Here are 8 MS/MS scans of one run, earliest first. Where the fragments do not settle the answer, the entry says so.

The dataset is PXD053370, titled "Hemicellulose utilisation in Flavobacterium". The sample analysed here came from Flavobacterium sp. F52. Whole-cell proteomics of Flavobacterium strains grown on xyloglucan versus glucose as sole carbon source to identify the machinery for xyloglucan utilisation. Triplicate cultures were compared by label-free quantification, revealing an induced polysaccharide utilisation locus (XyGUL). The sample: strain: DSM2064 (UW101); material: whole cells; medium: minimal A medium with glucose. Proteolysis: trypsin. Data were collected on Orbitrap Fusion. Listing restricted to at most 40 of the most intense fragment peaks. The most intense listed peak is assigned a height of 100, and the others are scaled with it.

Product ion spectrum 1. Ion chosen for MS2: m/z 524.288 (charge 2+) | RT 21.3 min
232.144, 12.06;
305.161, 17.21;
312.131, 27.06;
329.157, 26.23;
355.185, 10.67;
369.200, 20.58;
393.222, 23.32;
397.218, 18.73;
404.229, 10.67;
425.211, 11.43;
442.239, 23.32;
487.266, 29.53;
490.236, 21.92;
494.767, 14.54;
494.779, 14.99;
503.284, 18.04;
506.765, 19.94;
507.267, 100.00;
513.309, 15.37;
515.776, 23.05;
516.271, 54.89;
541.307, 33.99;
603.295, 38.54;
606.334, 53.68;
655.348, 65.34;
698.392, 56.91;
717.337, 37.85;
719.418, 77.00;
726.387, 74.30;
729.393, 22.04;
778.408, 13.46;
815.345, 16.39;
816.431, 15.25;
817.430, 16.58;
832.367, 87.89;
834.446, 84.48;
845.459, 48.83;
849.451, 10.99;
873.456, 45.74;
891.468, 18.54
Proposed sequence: GRDLVNAFR
Match probability: 0.99
Mods: none
Peak assignments: y(2)-NH3 at 305.161 | b(3)-NH3 at 312.131 | b(3) at 329.157 | b(7)-NH3^2 at 355.185 | y(3) at 393.222 | b(4)-NH3 at 425.211 | b(4) at 442.239 | y(8)-NH3^2 at 487.266 | y(4)-NH3 at 490.236 | y(4) at 507.267 | a(5) at 513.309 | precursor-NH3^2 at 515.776 | b(5) at 541.307 | y(5) at 606.334 | b(6) at 655.348 | a(7) at 698.392 | y(6) at 719.418 | b(7) at 726.387 | y(7)-H2O at 816.431 | y(7) at 834.446 | a(8) at 845.459 | b(8) at 873.456

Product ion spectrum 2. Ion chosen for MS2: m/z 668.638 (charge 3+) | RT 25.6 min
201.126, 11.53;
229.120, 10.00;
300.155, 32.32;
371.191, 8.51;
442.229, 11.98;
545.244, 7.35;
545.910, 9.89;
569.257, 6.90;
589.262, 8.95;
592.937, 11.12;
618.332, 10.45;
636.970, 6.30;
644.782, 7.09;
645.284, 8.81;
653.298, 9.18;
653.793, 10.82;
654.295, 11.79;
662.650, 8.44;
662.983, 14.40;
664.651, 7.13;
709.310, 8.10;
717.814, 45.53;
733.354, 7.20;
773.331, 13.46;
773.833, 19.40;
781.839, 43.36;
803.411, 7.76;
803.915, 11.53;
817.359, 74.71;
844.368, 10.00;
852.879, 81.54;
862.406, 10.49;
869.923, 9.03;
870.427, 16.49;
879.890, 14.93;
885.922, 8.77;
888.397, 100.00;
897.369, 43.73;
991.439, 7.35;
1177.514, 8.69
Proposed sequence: DLAAAQEQWEEDSKNNR
Match probability: 0.99
Mods: none
Peak assignments: a(2) at 201.126 | b(2) at 229.120 | b(3) at 300.155 | b(4) at 371.191 | b(5) at 442.229 | y(9)^2 at 589.262 | y(5) at 618.332 | y(10)-NH3^2 at 644.782 | y(10)-NH3^2+i at 645.284 | y(10)^2 at 653.298 | y(11)-NH3^2 at 709.310 | y(11)^2 at 717.814 | y(6) at 733.354 | y(12)-NH3^2 at 773.331 | y(12)-NH3^2+i at 773.833 | y(12)^2 at 781.839 | y(13)^2 at 817.359 | y(14)-NH3^2 at 844.368 | y(14)^2 at 852.879 | y(7) at 862.406 | y(15)-NH3^2 at 879.890 | y(15)^2 at 888.397 | y(8) at 991.439 | y(9) at 1177.514

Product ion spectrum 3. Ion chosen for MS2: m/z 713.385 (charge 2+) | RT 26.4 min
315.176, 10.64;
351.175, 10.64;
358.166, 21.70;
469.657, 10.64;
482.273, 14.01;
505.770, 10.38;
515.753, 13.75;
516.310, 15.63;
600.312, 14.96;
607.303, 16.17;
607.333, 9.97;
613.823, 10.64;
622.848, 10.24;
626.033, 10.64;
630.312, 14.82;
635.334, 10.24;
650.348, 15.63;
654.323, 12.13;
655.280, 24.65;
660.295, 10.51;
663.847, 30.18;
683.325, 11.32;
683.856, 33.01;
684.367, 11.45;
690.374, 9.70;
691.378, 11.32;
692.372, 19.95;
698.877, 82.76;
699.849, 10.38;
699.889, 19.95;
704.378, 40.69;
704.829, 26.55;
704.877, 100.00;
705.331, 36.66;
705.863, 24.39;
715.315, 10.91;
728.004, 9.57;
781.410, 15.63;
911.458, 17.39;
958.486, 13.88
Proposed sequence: RPEGEVIEVIER
Match probability: 0.65
Alternative assignments: RPEGEVIEVLER, 0.25
I/L variants: identical fragment masses.
Peak assignments (best match): y(4) at 516.310 | y(11)^2 at 635.334 | precursor-H2O^2 at 704.378 | precursor-NH3^2 at 704.877 | b(7) at 781.410

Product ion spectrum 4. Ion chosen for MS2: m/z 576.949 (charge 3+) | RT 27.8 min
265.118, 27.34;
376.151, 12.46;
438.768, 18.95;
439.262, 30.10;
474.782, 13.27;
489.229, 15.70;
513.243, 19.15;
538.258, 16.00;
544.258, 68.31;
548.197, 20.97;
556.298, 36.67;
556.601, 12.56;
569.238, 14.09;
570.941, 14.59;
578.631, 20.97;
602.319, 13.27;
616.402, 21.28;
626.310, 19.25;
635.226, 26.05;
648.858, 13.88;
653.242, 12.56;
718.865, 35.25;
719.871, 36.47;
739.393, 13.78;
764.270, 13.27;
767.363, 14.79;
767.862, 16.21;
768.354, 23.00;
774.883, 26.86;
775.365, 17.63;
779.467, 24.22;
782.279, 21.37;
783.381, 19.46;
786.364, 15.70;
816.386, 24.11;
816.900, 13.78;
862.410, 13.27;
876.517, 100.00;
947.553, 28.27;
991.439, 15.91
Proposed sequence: YEDGTSEAPYDILKK
Match probability: 0.99
Mods: none
Peak assignments: a(2) at 265.118 | internal PYD at 376.151 | y(7)^2 at 438.768 | b(5)-H2O at 548.197 | precursor-H2O^3 at 570.941 | internal PYDIL at 602.319 | y(5) at 616.402 | b(6)-H2O at 635.226 | b(6) at 653.242 | y(13)^2 at 718.865 | b(7)-H2O at 764.270 | y(14)-NH3^2 at 774.883 | y(6) at 779.467 | b(7) at 782.279 | y(14)^2 at 783.381 | y(7) at 876.517 | y(8) at 947.553

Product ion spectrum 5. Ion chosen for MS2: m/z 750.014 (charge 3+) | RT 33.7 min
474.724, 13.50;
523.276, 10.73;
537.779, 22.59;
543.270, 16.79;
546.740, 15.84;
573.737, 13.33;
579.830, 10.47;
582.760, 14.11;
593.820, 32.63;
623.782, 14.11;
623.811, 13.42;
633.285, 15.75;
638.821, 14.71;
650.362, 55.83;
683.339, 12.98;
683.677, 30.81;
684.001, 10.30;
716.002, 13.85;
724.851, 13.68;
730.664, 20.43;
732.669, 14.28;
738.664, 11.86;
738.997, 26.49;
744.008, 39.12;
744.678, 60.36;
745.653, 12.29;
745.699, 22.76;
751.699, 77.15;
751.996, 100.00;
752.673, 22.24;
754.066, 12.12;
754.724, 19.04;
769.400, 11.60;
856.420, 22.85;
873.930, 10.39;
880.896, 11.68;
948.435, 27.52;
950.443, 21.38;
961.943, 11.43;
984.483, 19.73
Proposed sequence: YDHTNSIFNATQSYNMTLK
Match probability: 0.90
Mods: none
Peak assignments: y(9)^2 at 543.270 | b(9)^2 at 546.740 | b(10)-NH3^2 at 573.737 | b(11)-H2O^2 at 623.782 | precursor-H2O^3 at 744.008 | y(6) at 769.400 | y(7) at 856.420 | y(8) at 984.483

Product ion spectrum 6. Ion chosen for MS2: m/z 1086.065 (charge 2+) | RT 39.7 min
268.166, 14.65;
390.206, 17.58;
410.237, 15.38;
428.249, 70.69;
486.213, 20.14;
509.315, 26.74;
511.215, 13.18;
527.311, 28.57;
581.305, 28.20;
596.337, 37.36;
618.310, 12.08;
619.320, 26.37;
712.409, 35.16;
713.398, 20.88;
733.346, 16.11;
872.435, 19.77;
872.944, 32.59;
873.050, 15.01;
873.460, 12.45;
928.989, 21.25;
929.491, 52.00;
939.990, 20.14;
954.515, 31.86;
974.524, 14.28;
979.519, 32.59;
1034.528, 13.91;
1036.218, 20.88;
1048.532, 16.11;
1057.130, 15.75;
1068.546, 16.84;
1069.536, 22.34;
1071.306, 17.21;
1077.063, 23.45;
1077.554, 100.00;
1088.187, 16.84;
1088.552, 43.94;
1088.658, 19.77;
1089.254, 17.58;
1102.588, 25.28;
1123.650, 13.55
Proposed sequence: NVTIVNAELDQLKDLDNTR
Match probability: 0.99
Mods: none
Peak assignments: y(3) at 390.206 | b(4)-H2O at 410.237 | b(4) at 428.249 | b(5)-H2O at 509.315 | b(5) at 527.311 | y(5) at 618.310 | b(7) at 712.409 | y(6) at 733.346 | y(15)^2 at 872.435 | y(15)^2+i at 872.944 | y(16)^2 at 928.989 | b(17)-NH3^2 at 939.990 | b(9) at 954.515 | y(8) at 974.524 | y(17)^2 at 979.519 | b(10) at 1069.536 | precursor-H2O^2 at 1077.063 | precursor-NH3^2 at 1077.554 | y(9) at 1102.588

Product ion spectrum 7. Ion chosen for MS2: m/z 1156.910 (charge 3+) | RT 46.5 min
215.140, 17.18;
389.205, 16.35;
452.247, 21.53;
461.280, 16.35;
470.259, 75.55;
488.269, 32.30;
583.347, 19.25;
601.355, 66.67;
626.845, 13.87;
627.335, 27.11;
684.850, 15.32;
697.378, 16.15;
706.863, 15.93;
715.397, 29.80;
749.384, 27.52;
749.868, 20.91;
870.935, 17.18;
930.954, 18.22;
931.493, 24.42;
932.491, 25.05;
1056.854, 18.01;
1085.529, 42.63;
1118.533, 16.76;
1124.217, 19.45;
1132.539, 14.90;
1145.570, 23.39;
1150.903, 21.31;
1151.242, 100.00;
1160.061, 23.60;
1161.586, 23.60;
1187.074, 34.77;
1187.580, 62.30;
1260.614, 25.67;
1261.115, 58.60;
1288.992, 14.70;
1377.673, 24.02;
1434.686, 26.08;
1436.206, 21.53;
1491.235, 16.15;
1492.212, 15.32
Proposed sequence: TLSSVINSFFGTNQLSQFMDQTNPLAEITHK
Match probability: 0.90
Mods: none
Peak assignments: b(2) at 215.140 | b(4) at 389.205 | b(5)-H2O at 470.259 | b(5) at 488.269 | b(6)-H2O at 583.347 | b(6) at 601.355 | y(5) at 627.335 | b(7)-H2O at 697.378 | b(7) at 715.397 | y(13)^2 at 749.384 | b(9)-H2O at 931.493 | b(9)-H2O+i at 932.491 | y(29)^3 at 1085.529 | precursor-H2O^3 at 1150.903 | precursor-NH3^3 at 1151.242 | y(21)^2 at 1187.074 | y(21)^2+i at 1187.580 | y(22)^2 at 1260.614 | y(22)^2+i at 1261.115 | y(24)^2 at 1377.673 | y(25)^2 at 1434.686 | y(26)^2 at 1491.235

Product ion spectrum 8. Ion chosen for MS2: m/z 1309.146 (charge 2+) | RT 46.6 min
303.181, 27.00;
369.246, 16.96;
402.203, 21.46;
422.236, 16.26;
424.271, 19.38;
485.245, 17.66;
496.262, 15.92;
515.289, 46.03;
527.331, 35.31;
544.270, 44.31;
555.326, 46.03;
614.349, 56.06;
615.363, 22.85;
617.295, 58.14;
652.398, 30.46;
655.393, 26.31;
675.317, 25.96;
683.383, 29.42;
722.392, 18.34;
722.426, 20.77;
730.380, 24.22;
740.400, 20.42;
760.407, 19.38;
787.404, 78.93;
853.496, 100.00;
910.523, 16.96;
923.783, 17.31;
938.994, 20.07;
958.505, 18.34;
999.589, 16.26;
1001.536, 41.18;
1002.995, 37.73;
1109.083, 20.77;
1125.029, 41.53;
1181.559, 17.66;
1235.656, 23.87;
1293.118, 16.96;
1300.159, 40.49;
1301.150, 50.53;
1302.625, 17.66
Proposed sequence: VGVIWGAGIGGLETFQEEVMYYAK
Match probability: 0.90
Mods: none
Peak assignments: b(4) at 369.246 | a(5) at 527.331 | y(4) at 544.270 | b(5) at 555.326 | a(7) at 655.393 | y(5) at 675.317 | b(7) at 683.383 | b(8)-H2O at 722.392 | b(8) at 740.400 | b(9) at 853.496 | b(10) at 910.523 | y(20)^2 at 1125.029 | y(21)^2 at 1181.559 | precursor-H2O^2 at 1300.159